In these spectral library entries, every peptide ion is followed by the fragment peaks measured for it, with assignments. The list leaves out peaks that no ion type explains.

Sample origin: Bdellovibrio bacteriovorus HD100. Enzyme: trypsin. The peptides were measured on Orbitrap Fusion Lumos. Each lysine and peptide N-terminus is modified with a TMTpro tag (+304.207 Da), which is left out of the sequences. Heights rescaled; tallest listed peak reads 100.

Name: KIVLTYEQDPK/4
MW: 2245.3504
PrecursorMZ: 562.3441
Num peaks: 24
136.075 30 imm Y
237.122 4 int. TY-28
244.092 6 int. QD
265.117 4 int. TY
274.690 48 y2^2
293.112 5 int. YE
305.214 6 intact tag
369.261 10 b1^2
387.229 3 y4-18^2
425.803 29 b2^2
451.319 47 y1
475.339 56 b3^2
531.879 56 b4^2
548.372 100 y2
573.397 51 b5-18^2
582.403 72 b5^2
654.930 9 b6-18^2
663.395 9 y3
663.936 17 b6^2
728.456 16 b7^2
774.432 3 y4-17
849.998 5 b9^2
850.591 1 b2
949.669 2 b3
Confidence: 99%

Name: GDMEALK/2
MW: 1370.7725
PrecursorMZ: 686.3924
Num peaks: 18
305.214 39 intact tag
362.235 13 b1
451.319 100 y1
477.262 77 b2
564.403 51 y2
580.309 10 a3
608.302 22 b3
635.440 55 y3
677.387 14 precursor-18^2
709.352 13 a4
737.345 97 b4
764.481 17 y4
780.387 12 a5
808.382 99 b5
893.470 12 a6
895.523 40 y5
921.465 81 b6
1010.552 9 y6
Confidence: 99%